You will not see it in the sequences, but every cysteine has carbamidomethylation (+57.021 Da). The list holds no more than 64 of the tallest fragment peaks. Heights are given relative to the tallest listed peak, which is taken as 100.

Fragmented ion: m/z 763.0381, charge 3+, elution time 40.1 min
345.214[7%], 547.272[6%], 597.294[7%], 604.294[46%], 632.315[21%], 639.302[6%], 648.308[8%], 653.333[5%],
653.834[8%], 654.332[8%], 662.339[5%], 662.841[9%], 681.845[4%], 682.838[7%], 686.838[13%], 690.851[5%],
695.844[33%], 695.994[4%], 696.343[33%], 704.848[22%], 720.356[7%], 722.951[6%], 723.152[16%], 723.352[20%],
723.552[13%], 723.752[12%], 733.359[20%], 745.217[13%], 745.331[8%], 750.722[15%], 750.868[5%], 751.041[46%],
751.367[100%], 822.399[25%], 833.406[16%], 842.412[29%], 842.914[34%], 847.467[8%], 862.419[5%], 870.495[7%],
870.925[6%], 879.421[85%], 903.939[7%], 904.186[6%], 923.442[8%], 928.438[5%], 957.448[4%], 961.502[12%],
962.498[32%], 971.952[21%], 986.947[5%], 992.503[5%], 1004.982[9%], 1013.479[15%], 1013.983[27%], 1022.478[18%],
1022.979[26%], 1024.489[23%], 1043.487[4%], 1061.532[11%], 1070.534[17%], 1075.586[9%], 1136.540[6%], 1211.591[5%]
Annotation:
y3 +TPK 345.214
y5 +DS 547.272
y6 +G 604.294
y7 +F 751.367
y8 +A 822.399
y9 +G 879.421
y10 +I 992.503
y13(2+) +PSS 632.315
y14(2+) +T 682.838
b7 923.442
b8 +T 1024.489
b11(2+) +PSS 648.308
b12(2+) +I 704.848
b13(2+) +G 733.359
b15(2+) +AF 842.412
b16(2+) +G 870.925
b17(2+) +D 928.438
b18(2+) +S 971.952
b19(2+) +T 1022.478
y11-H2O 1061.532
b11-H2O(2+) 639.302
b12-H2O(2+) 695.844
b15-H2O(2+) 833.406
b19-H2O(2+) 1013.479
b12-H2O(2+) M+1 696.343
b15(2+) M+1 842.914
b19-H2O(2+) M+1 1013.983
b19(2+) M+1 1022.979
Putative peptide: TYNLHFFTPSSIGAFGDSTPK
Match probability: 0.99
Modified residues: none | Elemental formula: C106H151N25O32 | Bond coverage: 11 of 20 | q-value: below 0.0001 | Species: Staphylococcus aureus | Order not shown by the fragments: T1-F7, P9-S11, P20-K21

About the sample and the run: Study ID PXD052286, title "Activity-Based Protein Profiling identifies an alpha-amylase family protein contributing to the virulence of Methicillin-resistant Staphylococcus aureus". Origin (species): Staphylococcus aureus. Conditions of this sample: strain: USA300 JE2; material: cells; medium: tryptic soy agar with 100 mM MgCl2; time: 24 h growth; extract: streptavidin enrichment of probe-labelled proteins. The peptides come from proteins digested with trypsin. How were the spectra acquired? On LTQ Orbitrap, using CID.